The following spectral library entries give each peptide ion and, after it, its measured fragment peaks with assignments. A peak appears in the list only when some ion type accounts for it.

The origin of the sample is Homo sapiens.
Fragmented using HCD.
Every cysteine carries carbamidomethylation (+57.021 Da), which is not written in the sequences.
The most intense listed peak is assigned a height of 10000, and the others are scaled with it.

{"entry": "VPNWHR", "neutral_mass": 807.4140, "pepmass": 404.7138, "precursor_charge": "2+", "masses": [355.179, 612.299, 709.351, 498.256, 175.119, 212.103, 346.667, 312.177, 169.133, 595.272, 306.653, 197.128, 184.108, 398.181, 535.241, 295.149, 692.324, 110.071, 396.202, 298.140, 481.229, 294.144], "heights": [10000, 5088, 3037, 2871, 1687, 1384, 1168, 1015, 620, 545, 379, 328, 319, 234, 229, 221, 217, 214, 172, 139, 135, 100], "ann": ["y(5)^2", "y(4)", "y(5)", "y(3)", "y(1)", "int(PN)", "y(5)-NH3^2", "y(2)", "a(2)", "y(4)-NH3", "y(4)^2", "b(2)", "int(PN-CO)", "int(PNW)", "int(PNWH)", "y(2)-NH3", "y(5)-NH3", "imm H", "parent-NH3^2", "y(4)-NH3^2", "y(3)-NH3", "b(3)-NH3"]}
Match probability: 99%

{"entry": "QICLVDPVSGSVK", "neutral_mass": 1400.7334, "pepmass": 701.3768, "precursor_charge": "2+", "masses": [673.387, 385.153, 692.369, 788.416, 887.482, 1160.601, 214.155, 197.129, 133.043, 1000.568, 477.267, 169.134, 246.127, 711.351, 224.139, 242.150, 402.181, 147.113, 384.170, 498.241, 129.102, 101.071, 390.233, 274.122, 130.086, 333.212, 373.191, 1143.568], "heights": [10000, 7036, 6406, 5928, 5693, 5640, 5259, 4041, 3923, 2463, 2441, 2094, 1764, 1750, 1647, 1515, 1449, 1276, 1161, 1154, 981, 901, 883, 878, 515, 446, 356, 342], "ann": ["y(7)", "b(3)-NH3", "parent-H2O^2", "y(8)", "y(9)", "y(11)", "a(2)", "int(PV)", "imm C(cam)", "y(10)", "y(5)", "int(PV-CO)", "int(IC-CO)", "b(6)-H2O", "b(2)-H2O", "b(2)", "b(3)", "y(1)", "b(3)-H2O", "b(4)-NH3", "y(1)-H2O", "a(1)", "y(4)", "int(IC)", "y(1)-NH3", "y(3)", "int(CLV)", "y(11)-NH3"]}
Match probability: 99%